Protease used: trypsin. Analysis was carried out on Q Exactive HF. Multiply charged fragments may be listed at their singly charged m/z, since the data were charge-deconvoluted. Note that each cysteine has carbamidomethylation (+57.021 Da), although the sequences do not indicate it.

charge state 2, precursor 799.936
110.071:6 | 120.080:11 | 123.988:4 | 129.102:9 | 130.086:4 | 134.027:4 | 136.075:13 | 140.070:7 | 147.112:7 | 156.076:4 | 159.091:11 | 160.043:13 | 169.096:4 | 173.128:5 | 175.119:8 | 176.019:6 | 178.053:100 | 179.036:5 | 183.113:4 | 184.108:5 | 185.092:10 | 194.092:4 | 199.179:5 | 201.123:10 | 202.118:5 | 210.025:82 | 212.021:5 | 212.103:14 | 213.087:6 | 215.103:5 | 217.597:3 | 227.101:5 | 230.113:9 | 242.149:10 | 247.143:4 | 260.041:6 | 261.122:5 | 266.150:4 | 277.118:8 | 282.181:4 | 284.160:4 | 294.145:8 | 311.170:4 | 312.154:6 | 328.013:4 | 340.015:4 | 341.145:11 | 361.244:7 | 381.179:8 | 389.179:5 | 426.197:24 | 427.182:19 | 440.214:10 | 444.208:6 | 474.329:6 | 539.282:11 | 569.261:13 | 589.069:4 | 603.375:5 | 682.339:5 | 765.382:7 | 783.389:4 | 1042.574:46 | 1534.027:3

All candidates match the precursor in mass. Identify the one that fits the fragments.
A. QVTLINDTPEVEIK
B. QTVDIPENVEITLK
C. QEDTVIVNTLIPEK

The peptide is QTVDIPENVEITLK (B). Matching b and y ions: 1 for A, 8 for B and 1 for C.

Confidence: almost certain, 99%
Peak identities: 147.112 [y1], 361.244 [y3], 474.329 [y4], 603.375 [y5], 1042.574 [y9], 230.113 [b2], 444.208 [b4], 783.389 [b7], 129.102 [y1-H2O], 130.086 [y1-NH3], 212.103 [b2-H2O], 213.087 [b2-NH3], 311.170 [b3-H2O], 312.154 [b3-NH3], 426.197 [b4-H2O], 427.182 [b4-NH3], 539.282 [b5-H2O], 765.382 [b7-H2O], 202.118 [a2], 341.145 [internal PEN], 440.214 [internal PENV], 682.339 [internal PENVEI]